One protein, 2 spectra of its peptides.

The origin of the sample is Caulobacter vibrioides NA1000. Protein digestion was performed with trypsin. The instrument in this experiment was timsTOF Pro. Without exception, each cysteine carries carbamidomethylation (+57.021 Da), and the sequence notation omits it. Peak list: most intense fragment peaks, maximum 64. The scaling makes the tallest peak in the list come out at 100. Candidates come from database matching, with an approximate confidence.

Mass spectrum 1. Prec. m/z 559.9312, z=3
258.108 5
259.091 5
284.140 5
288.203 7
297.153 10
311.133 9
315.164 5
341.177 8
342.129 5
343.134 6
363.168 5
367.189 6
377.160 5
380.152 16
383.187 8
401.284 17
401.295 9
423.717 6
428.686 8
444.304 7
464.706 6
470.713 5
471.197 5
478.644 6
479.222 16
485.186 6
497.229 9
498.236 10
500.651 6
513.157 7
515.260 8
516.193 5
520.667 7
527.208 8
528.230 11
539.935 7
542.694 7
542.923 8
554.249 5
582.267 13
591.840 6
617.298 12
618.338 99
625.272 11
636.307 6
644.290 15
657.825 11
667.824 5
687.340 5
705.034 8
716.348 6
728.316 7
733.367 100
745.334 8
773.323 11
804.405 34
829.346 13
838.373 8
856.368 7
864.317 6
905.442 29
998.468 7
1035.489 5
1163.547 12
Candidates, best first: {"EAGASVEETADGCIIR": "99%"}
Fragment assignments: 288.20 (y2); 401.28 (y3); 618.34 (y5); 733.37 (y6); 367.19 (y6^2); 804.41 (y7); 905.44 (y8); 1163.55 (y10); 582.27 (y10^2); 258.11 (b3); 644.29 (b7); 773.32 (b8); 716.35 (y6-17); 311.13 (b4-18); 497.23 (b6-18); 856.37 (b9-18); 745.33 (a8); 554.25 (prec-17^3); 259.09 (EE internal); 315.16 (GASV internal)

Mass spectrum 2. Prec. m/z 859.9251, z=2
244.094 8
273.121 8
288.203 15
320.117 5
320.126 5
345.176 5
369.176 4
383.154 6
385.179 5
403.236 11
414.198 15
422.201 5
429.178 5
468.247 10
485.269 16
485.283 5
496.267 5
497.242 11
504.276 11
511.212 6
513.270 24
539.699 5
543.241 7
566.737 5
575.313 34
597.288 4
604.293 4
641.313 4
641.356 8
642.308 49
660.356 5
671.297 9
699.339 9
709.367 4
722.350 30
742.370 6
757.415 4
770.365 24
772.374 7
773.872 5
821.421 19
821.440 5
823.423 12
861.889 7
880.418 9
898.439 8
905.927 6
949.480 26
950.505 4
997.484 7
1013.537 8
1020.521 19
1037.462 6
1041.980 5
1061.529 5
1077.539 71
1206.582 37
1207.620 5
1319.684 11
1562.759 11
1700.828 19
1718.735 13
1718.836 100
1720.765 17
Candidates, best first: {"GVDQLEGAQVM(+15.99)ATDLR": "99%"}
Fragment assignments: 288.20 (y2); 403.24 (y3); 504.28 (y4); 575.31 (y5); 722.35 (y6); 821.42 (y7); 949.48 (y8); 1020.52 (y9); 1077.54 (y10); 1206.58 (y11); 1319.68 (y12); 1562.76 (y14); 513.27 (b5); 642.31 (b6); 699.34 (b7); 770.37 (b8); 898.44 (b9); 997.48 (b10); 1013.54 (y10-64); 383.15 (b4-17); 880.42 (b9-18); 742.37 (a8); 1718.84 (prec); 244.09 (DQ internal); 320.13 (M(+15.99)AT internal)

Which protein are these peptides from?
UDP-N-acetylglucosamine 1-carboxyvinyltransferase (murA, B8GZB1).

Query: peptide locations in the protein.
EAGASVEETADGCIIR (273-288), GVDQLEGAQVMATDLR (361-376).

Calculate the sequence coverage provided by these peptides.
Of the 429 residues in the protein, the peptides cover 32, or 7%.